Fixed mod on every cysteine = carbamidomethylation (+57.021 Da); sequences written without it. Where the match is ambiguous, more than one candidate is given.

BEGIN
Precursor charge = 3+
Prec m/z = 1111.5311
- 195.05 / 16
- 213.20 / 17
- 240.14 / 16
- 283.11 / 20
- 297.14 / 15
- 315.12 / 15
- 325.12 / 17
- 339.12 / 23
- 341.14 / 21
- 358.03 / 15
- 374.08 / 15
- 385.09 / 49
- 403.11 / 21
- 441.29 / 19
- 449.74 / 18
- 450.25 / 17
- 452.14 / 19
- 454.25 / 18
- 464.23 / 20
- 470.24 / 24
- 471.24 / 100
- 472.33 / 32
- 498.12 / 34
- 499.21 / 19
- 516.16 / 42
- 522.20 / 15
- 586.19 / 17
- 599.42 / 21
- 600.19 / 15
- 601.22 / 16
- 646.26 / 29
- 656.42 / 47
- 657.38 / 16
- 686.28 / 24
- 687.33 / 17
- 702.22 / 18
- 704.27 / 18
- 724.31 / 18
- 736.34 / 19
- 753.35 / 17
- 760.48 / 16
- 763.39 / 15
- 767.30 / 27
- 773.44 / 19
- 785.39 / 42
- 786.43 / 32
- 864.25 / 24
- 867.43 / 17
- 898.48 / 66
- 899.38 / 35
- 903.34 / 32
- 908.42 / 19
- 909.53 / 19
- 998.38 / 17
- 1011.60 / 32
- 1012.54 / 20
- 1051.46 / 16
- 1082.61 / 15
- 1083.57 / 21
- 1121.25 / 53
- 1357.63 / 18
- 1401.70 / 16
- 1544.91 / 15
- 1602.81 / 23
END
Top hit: ETGDLFYNENGSEAGFGSGGNFAILEGKPNLK [90%]
Calculated monoisotopic mass: 3331.5633 Da
Share of listed intensity explained: 46%
Bond coverage: 12 of 31
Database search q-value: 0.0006
Protein: Hemolysin-type calcium-binding region (Tery_1450, Q115T4)
Position in protein: 878-909
Protein's organism: Trichodesmium erythraeum
Residues the ladder does not order: E1-D4, F6-A14, G15-G17, S18-F22, N30-K32
Annotated peaks: y3 +NLK = 374.08, y4 +P = 471.24, y5 +K = 599.42, y6 +G = 656.42, y7 +E = 785.39, y8 +L = 898.48, y8++ = 449.74, y9 +I = 1011.60, y10 +A = 1082.61, y15 = 1544.91, y18++ +GFG = 903.34, b4 = 403.11, b5 +L = 516.16, y4-NH3 = 454.25, y7-H2O = 767.30, b4-H2O = 385.09, b5-H2O = 498.12, b9-H2O = 1051.46, y4 isotope = 472.33, y6 isotope = 657.38, y8 isotope = 899.38, y9 isotope = 1012.54

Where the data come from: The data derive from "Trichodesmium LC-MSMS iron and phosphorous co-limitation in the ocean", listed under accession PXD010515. The sample was sourced from Trichodesmium erythraeum IMS101. Protein digestion was performed with trypsin. Note that the instrument was Orbitrap Fusion. Fragment masses are of low resolution, good to about 0.5 m/z.